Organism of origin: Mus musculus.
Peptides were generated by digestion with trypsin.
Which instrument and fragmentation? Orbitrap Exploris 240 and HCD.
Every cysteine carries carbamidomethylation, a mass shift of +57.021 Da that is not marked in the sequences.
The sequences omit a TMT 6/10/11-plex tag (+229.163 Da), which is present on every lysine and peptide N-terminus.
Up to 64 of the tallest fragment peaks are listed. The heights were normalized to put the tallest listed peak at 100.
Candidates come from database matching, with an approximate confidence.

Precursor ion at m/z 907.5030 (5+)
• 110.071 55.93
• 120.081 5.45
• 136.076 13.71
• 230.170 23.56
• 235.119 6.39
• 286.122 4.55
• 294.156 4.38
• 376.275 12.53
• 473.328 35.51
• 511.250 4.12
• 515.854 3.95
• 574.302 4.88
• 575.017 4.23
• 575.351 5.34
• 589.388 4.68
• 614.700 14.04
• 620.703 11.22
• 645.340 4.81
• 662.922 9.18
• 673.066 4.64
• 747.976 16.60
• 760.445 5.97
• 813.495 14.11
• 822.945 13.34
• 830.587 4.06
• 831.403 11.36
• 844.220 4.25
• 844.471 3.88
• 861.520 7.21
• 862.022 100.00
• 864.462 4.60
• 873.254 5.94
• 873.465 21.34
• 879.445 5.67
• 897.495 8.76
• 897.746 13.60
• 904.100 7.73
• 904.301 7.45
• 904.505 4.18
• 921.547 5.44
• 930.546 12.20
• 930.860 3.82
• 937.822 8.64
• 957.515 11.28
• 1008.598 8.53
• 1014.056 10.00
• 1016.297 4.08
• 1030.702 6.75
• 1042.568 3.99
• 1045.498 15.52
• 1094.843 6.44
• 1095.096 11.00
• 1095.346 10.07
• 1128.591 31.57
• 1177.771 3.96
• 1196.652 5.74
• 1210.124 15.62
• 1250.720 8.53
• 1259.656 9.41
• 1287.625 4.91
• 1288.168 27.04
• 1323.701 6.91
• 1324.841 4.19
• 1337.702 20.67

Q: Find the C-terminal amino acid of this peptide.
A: Lysine, written K.

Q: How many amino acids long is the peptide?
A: It contains 34 residues.

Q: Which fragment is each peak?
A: y1 = 376.275, y2 = 473.328, y3 = 830.587, y5 = 1030.702, y5++ = 515.854, y6 = 1177.771, y6++ = 589.388, y7 = 1324.841, y7++ = 662.922, y9++ = 747.976, y10++ = 813.495, y11++ = 862.022, y11+++ = 575.017, y12++ = 930.546, y12+++ = 620.703, y14++ = 1008.598, b3 = 574.302, b4 = 645.340, b6 = 831.403, b8 = 1045.498, b10 = 1287.625, b11++ = 822.945, b12++ = 873.465, b14++ = 957.515, b15++ = 1014.056, b16++ = 1042.568, b18++ = 1128.591, b19++ = 1210.124, b20++ = 1259.656, b21++ = 1288.168, b22++ = 1337.702, b23+++ = 937.822, y12-H2O++ = 921.547, b12-H2O++ = 864.462, p-NH3^5 = 904.100, internal HP = 235.119, internal PMG = 286.122, internal GVH = 294.156, internal PALGGD = 511.250, immonium H = 110.071, immonium F = 120.081, immonium Y = 136.076, intact tag = 230.170, y11+++ iso1 = 575.351, p-NH3^5 iso1 = 904.301, p-NH3^5 iso2 = 904.505

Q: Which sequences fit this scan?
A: TNEAGEVDLEKTPALGGDYVGVHPMGLFFSLKPK
Est. probability: 99%